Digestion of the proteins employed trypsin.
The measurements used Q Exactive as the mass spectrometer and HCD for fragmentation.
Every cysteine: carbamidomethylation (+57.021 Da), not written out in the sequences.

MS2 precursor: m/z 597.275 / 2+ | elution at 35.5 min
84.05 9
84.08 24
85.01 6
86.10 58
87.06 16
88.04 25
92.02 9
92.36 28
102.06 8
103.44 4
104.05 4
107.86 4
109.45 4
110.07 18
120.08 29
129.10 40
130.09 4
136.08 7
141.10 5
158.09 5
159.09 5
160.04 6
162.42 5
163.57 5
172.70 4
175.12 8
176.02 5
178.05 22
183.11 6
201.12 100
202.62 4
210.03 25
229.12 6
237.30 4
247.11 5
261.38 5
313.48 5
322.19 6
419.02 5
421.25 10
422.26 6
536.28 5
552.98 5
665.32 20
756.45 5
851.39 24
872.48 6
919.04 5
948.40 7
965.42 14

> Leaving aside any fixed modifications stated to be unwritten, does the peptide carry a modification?
None to report.

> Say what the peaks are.
y1 (175.12) | y2 (322.19) | y3 (421.25) | y4 (536.28) | y5 (665.32) | y7 (851.39) | y8 (965.42) | b2 (229.12) | y1-17 (158.09) | y8-17 (948.40) | a1 (88.04) | a2 (201.12) | L/I immonium (86.10) | E immonium (102.06) | F immonium (120.08)

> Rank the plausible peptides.
DLNGEEDVFR (firm)

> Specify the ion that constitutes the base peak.
That peak, m/z 201.12, is a2: the first 2 residues (DL), charge 1+, minus CO.

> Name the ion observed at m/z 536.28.
Identity of m/z 536.28: y4 - the last 4 residues (DVFR), charge 1+.